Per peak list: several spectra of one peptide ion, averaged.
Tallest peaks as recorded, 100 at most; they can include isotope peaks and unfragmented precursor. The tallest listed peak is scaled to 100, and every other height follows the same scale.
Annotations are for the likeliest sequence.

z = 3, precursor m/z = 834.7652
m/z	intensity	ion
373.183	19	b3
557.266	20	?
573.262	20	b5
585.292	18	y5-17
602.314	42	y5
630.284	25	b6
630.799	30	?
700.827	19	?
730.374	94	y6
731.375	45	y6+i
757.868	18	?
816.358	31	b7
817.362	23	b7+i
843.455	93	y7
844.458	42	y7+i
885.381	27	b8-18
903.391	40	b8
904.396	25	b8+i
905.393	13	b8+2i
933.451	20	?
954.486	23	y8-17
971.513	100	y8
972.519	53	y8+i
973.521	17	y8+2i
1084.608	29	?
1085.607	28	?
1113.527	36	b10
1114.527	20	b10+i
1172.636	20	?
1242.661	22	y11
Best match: C[Carbamidomethyl]LVAEGWSPIFASIQIQDALQR [confident]
Calculated mass: 2501.2737 Da | Cleavages seen: 11 of 21

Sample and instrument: The specimen is from Zea mays. Fragmentation = CID.